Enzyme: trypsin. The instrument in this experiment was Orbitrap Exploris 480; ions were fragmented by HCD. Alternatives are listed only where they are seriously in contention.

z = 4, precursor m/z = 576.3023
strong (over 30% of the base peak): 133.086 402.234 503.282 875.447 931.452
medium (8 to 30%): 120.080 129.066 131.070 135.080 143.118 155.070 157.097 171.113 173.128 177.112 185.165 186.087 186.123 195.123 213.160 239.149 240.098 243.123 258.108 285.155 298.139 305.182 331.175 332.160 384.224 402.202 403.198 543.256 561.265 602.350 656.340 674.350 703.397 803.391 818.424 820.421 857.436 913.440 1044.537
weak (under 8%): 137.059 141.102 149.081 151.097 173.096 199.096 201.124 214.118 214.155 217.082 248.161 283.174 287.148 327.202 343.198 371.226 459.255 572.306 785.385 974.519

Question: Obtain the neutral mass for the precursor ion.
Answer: By the relation M = (m/z − 1.00728) × 4, M is 2301.180 Da.

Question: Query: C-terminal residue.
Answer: Lysine, K.

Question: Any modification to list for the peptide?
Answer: Modifications to report: none.

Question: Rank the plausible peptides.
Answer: SPFAGTIEQIVANVGDTVTPGTK (confidence 99%)

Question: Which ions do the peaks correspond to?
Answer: 120.080: imm F, 129.066: internal-AG, 143.118: internal-VA-CO, 157.097: a2, 171.113: internal-VA, 173.128: internal-TV-CO, 185.165: internal-IV-CO, 186.087: internal-AN, 186.123: internal-NV-CO, 201.124: internal-TV, 213.160: internal-IV, 214.118: internal-NV, 217.082: internal-DT, 240.098: internal-EQ-H2O, 248.161: y2, 258.108: internal-EQ, 285.155: internal-VAN, 305.182: y3, 332.160: b3, 343.198: y7-H2O++, 384.224: y4-H2O, 402.234: y4, 403.198: b4, 503.282: y5, 543.256: b6-H2O, 561.265: b6, 602.350: y6, 656.340: b7-H2O, 674.350: b7, 703.397: y7, 785.385: b8-H2O, 803.391: b8, 818.424: y8, 857.436: y9-H2O, 875.447: y9, 913.440: b9-H2O, 931.452: b9, 974.519: y10, 1044.537: b10

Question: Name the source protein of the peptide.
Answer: dihydrolipoyllysine-residue succinyltransferase (AXG93_3426s1290, A0A176VF59), residues 145 to 167; it is shared, with other genes numbering 1.

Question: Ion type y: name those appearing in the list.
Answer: y2, y3, y4, y5, y6, y7, y8, y9 and y10.